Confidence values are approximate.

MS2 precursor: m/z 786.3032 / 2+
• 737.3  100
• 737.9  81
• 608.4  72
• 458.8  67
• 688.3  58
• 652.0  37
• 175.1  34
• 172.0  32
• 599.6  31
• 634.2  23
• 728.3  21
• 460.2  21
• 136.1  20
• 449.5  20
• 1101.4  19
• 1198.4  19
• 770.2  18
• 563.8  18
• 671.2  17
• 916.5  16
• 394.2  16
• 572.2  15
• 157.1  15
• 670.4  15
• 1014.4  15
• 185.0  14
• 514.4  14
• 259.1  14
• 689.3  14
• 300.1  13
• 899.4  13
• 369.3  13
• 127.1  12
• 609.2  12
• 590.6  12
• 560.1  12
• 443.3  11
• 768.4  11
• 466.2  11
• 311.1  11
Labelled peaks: y1 +R at 175.1, y3 +RE at 460.2, b2 +GN at 172.0, b3 +S at 259.1, y1-H2O at 157.1, y4-NH3 at 572.2, y6-H3PO4 2+ at 394.2, y7-H3PO4 at 916.5, y7-H3PO4 2+ at 458.8, y9-H2O at 1198.4, y10-H3PO4 2+ at 608.4, y11-H3PO4 2+ at 652.0, b7-NH3 at 670.4, y7 or b10-H3PO4 at 1014.4, precursor-H3PO4 2+ at 737.3
Peptide call: GNSPSDES(ph)EERER [high, 99%]
Modifications: phosphorylation on S8
Formula: C56H91N20O31P
Mass error: +1.4 ppm
Species: Mus musculus
Precursor neutral mass: 1570.592 Da

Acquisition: The biological source of the sample is Mus musculus. Measurements were performed with Orbitrap Fusion Lumos as the instrument. Fragment m/z values are accurate only to about 0.5.